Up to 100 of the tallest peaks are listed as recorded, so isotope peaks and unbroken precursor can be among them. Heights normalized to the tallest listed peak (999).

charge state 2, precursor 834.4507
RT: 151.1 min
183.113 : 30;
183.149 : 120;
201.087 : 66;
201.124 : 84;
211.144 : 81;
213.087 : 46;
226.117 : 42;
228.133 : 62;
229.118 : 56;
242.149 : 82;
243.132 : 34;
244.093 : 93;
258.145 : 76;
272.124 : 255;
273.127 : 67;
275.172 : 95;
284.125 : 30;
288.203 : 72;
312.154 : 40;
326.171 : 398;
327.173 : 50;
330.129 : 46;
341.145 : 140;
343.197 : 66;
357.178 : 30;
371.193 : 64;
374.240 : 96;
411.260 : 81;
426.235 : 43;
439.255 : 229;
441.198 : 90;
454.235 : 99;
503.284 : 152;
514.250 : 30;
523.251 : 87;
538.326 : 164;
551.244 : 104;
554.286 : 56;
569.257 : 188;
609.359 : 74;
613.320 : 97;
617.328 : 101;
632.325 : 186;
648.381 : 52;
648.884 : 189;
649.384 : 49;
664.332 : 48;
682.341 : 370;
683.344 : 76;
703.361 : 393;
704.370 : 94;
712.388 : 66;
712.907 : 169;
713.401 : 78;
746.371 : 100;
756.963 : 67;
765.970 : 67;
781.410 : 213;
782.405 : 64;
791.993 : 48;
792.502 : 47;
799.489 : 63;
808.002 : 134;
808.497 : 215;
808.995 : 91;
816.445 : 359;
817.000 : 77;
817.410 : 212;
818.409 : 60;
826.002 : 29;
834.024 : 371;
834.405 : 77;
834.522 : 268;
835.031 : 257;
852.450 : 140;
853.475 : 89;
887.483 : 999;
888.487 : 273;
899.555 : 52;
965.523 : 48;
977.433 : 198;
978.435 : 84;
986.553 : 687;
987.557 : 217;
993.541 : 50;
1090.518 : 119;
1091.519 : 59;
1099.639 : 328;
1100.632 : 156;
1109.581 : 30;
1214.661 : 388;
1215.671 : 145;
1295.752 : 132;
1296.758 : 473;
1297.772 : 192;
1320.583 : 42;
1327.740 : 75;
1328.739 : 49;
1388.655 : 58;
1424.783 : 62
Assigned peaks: 887.483 is y8, 986.553 is y9, 326.171 is DPL internal, 703.361 is y6, 1214.661 is y11, 682.341 is b7, 816.445 is y7, 1099.639 is y10, 888.487 is y8 M+1, 439.255 is PLDL internal, 987.557 is y9 M+1, 781.410 is b8, 569.257 is b6, 632.325 is y5, 712.907 is y13 2+, 538.326 is PLDLV internal, 503.284 is y4, 1215.671 is y11 M+1, 852.450 is b9, 341.145 is b4, 183.149 is PL-CO internal, 551.244 is b6-H2O, 454.235 is b5, 374.240 is y3, 275.172 is y2, 704.370 is y6 M+1, 244.093 is b3, 441.198 is DPLD internal, 201.124 is LD-CO internal, 211.144 is PL internal, 683.344 is b7 M+1, 258.145 is y2-NH3, 1327.740 is y12, 609.359 is PLDLVA internal, 201.087 is AE internal, 228.133 is VQ internal, 229.118 is LD internal, 327.173 is DPL internal M+1, 1328.739 is y12 M+1, 965.523 is b10, 664.332 is b7-H2O, 330.129 is AEQ[Deamidated] internal, 213.087 is DP internal, 426.235 is a5, 357.178 is Q[Deamidated]VQ internal
Interpretation: AGDPLDLVALAEQ[Deamidated]VQK
Certainty: very high, 99%
Modifications: deamidation on Q13
Calculated monoisotopic mass: 1666.8778 Da
Precursor error: +5.4 ppm
Share of listed intensity explained: 58%
Cleavages seen: 12 of 15
Source protein: Uncharacterized protein C1orf50 (C1orf50, Q9BV19)
Protein's organism: Homo sapiens
Order not shown by the fragments: A1-D3, Q15-K16

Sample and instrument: Organism(s): Homo sapiens. Conditions of this sample: run type: fraction series; material: cell lysate tryptic digest; method: 2D SCX-RP UHPLC-MS/MS, long gradients; fraction: SCX 10 mM salt step. Digestion protease: trypsin. Fragmentation type: HCD.